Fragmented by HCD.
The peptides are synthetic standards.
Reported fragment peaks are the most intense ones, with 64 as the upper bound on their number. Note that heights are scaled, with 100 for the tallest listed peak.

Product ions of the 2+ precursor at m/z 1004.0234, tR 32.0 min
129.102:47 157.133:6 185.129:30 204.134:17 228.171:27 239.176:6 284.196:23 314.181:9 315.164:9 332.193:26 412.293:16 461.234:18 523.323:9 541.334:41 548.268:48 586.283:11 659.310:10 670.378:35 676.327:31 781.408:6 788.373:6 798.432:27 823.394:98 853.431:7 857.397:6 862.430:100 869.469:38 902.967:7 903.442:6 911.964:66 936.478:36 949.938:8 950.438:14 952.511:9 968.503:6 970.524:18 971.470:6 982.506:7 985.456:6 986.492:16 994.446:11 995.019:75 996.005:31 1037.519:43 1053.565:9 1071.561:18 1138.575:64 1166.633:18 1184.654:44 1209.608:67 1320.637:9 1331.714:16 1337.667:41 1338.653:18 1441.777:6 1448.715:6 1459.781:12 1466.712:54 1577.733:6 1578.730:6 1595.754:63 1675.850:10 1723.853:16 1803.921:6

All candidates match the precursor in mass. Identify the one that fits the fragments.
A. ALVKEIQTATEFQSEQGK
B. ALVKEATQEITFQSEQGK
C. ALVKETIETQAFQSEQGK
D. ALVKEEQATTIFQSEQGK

D - ALVKEEQATTIFQSEQGK.

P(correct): 0.99
Peak labels:
204.13 y2
332.19 y3
461.23 y4
548.27 y5
676.33 y6
823.39 y7
936.48 y8
1037.52 y9
1138.58 y10
1209.61 y11
1337.67 y12
1466.71 y13
1595.75 y14
1723.85 y15
862.43 y15 2+
911.96 y16 2+
968.50 y17 2+
185.13 b2
284.20 b3
412.29 b4
541.33 b5
670.38 b6
798.43 b7
869.47 b8
970.52 b9
1071.56 b10
1184.65 b11
1331.71 b12
1459.78 b13
1675.85 b15
1803.92 b16
129.10 y1-H2O
314.18 y3-H2O
315.16 y3-NH3
1320.64 y12-NH3
1448.72 y13-H2O
1577.73 y14-H2O
1578.73 y14-NH3
853.43 y15-H2O 2+
902.97 y16-H2O 2+
903.44 y16-NH3 2+
523.32 b5-H2O
781.41 b7-NH3
952.51 b9-H2O
1053.57 b10-H2O
1166.63 b11-H2O
1441.78 b13-H2O
157.13 a2
995.02 p-H2O 2+
228.17 internal VK